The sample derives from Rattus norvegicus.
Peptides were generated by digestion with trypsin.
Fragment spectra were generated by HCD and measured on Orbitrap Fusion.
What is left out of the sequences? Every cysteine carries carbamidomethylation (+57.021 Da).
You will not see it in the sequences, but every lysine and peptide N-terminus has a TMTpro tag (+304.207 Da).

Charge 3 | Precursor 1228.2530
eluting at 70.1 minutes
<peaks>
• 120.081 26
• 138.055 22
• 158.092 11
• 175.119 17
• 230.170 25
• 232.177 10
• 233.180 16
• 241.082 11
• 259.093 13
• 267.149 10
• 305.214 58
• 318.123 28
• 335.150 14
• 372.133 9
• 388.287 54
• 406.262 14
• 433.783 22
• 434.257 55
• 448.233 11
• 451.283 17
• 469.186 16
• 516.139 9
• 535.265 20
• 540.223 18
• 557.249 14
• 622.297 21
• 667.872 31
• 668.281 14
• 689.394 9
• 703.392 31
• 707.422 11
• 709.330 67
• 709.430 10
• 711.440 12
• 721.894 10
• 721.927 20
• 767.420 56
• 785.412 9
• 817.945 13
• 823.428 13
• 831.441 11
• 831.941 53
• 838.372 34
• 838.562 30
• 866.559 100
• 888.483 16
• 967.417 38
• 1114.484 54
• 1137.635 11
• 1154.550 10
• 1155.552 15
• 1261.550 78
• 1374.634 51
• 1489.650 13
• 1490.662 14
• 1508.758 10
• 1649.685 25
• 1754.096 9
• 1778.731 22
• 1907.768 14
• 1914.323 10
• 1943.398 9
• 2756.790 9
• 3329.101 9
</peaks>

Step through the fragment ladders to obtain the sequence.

The precursor at m/z 1228.2530 with charge 3+ has a neutral mass of 3681.737 Da.

y ions in order from the C-terminus, measured from water plus a proton (19.018):
y1 175.119: +156.101 = R
y2 335.150: +160.031 = C(+57.02)
y3 448.233: +113.083 = L/I
y4 535.265: +87.032 = S
y5 622.297: +87.032 = S
y6 709.330: +87.033 = S
y7 838.372: +129.042 = E
y8 967.417: +129.045 = E
y9 1114.484: +147.067 = F
y10 1261.550: +147.066 = F
y11 1374.634: +113.084 = L/I
y12 1489.650: +115.016 = D
y13 1649.685: +160.035 = C(+57.02)
y14 1778.731: +129.046 = E
y15 1907.768: +129.037 = E
MH+ minus the last y ion: 1774.98 = a stretch that the mass alone does not identify

b ions, from the N-terminus, starting at a proton (1.007):
b1 434.257: +433.250 = E with the terminal +304.21
b2 866.559: +432.302 = K(+304.21)

Between the cleavages of b 866.559 and y 1907.768, by the precursor mass: 909.42 = a stretch that the mass alone does not identify

What the steps support is EK(909.42 Da)EECDLFFEESSSLCR; they leave the rest open. L = Leu or Ile.

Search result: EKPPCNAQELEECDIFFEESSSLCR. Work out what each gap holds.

PPC(+57.02)NAQEL weighs 909.401, for the gap of 909.42.
The whole peptide comes to 3681.725 Da, against 3681.737 measured.

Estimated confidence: 99%
Peaks accounted for:
* 120.081 = immonium F
* 158.092 = y1-NH3
* 175.119 = y1
* 241.082 = int EE-H2O
* 259.093 = int EE
* 305.214 = intact tag
* 318.123 = y2-NH3
* 335.150 = y2
* 372.133 = int PCN
* 406.262 = a1
* 433.783 = b2 2+
* 434.257 = b1
* 448.233 = y3
* 469.186 = int PPCN
* 535.265 = y4
* 540.223 = int PPCNA
* 622.297 = y5
* 667.872 = b6 2+
* 668.281 = int PPCNAQ
* 703.392 = b7 2+
* 709.330 = y6
* 767.420 = b8 2+
* 823.428 = b9-NH3 2+
* 831.941 = b9 2+
* 838.372 = y7
* 838.562 = a2
* 866.559 = b2
* 888.483 = b10 2+
* 967.417 = y8
* 1114.484 = y9
* 1261.550 = y10
* 1374.634 = y11
* 1489.650 = y12
* 1490.662 = y12 isotope
* 1649.685 = y13
* 1778.731 = y14
* 1907.768 = y15